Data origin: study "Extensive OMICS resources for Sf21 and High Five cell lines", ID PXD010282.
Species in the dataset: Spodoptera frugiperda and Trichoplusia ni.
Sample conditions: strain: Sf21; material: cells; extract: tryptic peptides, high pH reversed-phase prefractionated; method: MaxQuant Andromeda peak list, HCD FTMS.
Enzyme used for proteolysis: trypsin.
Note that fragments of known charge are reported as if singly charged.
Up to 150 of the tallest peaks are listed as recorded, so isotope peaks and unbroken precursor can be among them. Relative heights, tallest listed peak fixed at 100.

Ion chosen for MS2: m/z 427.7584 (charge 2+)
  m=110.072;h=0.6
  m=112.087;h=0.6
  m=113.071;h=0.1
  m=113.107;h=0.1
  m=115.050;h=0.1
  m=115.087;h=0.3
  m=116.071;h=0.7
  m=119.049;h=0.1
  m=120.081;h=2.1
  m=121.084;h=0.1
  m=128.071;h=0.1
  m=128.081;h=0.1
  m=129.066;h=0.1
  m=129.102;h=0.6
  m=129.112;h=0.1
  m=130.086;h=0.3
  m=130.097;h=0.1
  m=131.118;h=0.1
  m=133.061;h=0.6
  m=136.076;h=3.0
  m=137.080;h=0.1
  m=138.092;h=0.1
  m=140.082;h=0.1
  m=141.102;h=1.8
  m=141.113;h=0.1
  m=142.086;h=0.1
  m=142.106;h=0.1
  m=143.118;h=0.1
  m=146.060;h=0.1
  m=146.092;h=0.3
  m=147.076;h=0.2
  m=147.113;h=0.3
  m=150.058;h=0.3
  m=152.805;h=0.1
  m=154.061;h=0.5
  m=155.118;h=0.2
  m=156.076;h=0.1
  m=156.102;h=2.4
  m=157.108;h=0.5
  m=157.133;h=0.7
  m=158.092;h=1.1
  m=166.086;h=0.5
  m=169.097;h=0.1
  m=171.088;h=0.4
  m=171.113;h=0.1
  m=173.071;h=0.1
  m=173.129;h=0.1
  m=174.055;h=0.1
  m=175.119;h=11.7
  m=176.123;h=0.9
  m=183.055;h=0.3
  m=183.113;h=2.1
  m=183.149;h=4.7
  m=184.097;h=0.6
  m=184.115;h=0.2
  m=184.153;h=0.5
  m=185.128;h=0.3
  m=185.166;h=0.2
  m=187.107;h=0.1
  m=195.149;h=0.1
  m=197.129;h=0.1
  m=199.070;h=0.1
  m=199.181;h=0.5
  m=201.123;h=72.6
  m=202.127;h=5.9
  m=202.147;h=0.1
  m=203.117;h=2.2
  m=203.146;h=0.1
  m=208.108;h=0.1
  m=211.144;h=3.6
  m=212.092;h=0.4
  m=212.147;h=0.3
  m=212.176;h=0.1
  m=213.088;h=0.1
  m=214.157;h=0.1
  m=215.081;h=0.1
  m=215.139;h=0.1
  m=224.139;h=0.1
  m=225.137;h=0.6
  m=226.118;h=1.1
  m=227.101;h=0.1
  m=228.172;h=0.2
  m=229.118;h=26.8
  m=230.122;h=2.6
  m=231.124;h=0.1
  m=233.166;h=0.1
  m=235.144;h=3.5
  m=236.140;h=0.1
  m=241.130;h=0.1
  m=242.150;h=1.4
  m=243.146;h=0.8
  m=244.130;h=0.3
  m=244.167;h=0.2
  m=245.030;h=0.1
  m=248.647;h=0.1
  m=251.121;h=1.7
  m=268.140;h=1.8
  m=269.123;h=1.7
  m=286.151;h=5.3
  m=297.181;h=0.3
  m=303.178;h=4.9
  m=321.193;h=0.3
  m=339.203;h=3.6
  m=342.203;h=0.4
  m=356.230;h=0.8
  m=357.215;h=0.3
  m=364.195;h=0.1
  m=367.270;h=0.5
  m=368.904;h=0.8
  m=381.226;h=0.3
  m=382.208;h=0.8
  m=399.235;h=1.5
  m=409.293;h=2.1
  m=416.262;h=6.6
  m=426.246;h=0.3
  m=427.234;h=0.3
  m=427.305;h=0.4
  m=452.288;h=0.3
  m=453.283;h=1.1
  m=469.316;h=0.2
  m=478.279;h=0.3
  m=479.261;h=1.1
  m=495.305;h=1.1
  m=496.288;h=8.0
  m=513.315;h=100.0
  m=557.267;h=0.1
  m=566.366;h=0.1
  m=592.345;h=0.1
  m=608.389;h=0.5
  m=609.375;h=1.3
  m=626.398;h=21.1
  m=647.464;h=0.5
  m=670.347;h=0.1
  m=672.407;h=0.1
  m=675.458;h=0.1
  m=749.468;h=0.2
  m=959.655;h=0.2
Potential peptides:
1) DIIPLQR [secure]
Modifications: none
Precursor mass error: +0.1 ppm
Share of listed intensity explained: 85%
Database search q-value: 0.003
Measured neutral mass: 853.502 Da
Residues whose order the peaks leave open: D1-I2
Fragment assignments: 175.12 is y1 | 303.18 is y2 | 416.26 is y3 | 513.32 is y4 | 626.40 is y5 | 229.12 is b2 | 342.20 is b3 | 157.11 is y1-H2O | 158.09 is y1-NH3 | 286.15 is y2-NH3 | 399.24 is y3-NH3 | 495.31 is y4-H2O | 496.29 is y4-NH3 | 248.65 is y4-NH3++ | 609.38 is y5-NH3 | 201.12 is a2 | 183.15 is internal IP-CO | 211.14 is internal IP | 214.16 is internal LQ-CO | 242.15 is internal LQ | 339.20 is internal PLQ | 452.29 is internal IPLQ | 112.09 is Imm-R-NH3 | 129.11 is Imm-R | 176.12 is y1 iso1 | 184.15 is internal IP-CO iso1 | 202.13 is a2 iso1 | 212.15 is internal IP iso1 | 230.12 is b2 iso1 | 231.12 is b2 iso2